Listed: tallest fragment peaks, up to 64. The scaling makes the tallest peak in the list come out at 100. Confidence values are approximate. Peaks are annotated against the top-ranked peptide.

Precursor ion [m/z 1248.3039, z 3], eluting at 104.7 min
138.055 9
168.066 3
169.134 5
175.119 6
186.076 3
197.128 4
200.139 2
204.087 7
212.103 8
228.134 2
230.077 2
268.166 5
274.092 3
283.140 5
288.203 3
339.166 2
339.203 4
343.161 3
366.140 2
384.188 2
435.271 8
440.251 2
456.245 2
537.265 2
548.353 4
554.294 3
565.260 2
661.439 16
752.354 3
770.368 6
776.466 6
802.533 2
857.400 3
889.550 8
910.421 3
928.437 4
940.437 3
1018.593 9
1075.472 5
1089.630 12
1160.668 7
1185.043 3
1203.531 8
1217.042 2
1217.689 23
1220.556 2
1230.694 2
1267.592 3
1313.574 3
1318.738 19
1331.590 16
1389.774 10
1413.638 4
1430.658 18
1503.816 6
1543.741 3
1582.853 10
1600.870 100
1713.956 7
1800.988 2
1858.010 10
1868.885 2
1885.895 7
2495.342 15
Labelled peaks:
175.119 → y1 +R
288.203 → y2 +L
435.271 → y3 +F
548.353 → y4 +I
661.439 → y5 +L
776.466 → y6 +D
889.550 → y7 +L
1018.593 → y8 +E
1089.630 → y9 +A
1160.668 → y10 +A
1217.689 → y11 +G
1318.738 → y12 +T
1389.774 → y13 +A
1503.816 → y14 +N
1600.870 → y15 +P
1713.956 → y16 +L
1800.988 → y17 +S
1858.010 → y18 +G
197.128 → b2 +PV
268.166 → b3 +A
339.203 → b4 +A
440.251 → b5 +T
554.294 → b6 +N
770.368 → b8 +SE
857.400 → b9 +S
928.437 → b10 +A
1075.472 → b11 +M(ox)
1203.531 → b12 +Q
1331.590 → b13 +Q
1430.658 → b14 +V
1543.741 → b15 +L
1885.895 → b18 +DNL
1582.853 → y15-H2O
537.265 → b6-NH3
752.354 → b8-H2O
910.421 → b10-H2O
1267.592 → b13-CH4SO
1313.574 → b13-H2O
1413.638 → b14-NH3
1868.885 → b18-NH3
169.134 → a2
200.139 → internal-QV-CO
212.103 → internal-PN
228.134 → internal-QV
230.077 → internal-DN
283.140 → internal-PNA
343.161 → internal-LDN
384.188 → internal-PNAT
456.245 → internal-QVLD
Assignment: PVAATNSESAM(ox)QQVLDNLGSLPNATGAAELDLIFLR, probability 0.99
PTMs: oxidation on M11
Calculated monoisotopic mass: 3741.8884 Da
Explained intensity: 87%
Bond coverage: 31 of 35
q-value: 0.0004
Neutral mass: 3741.890 Da

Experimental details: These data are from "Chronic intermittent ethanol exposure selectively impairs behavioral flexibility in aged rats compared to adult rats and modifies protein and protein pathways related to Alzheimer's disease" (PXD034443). Sample origin: Rattus norvegicus. Experimental condition: material: hippocampus; time: young adult (8 weeks old at start); tmt mix: ethanol gavage and water gavage rats; fraction: 23. The protease here was trypsin. MS instrument: Q Exactive HF.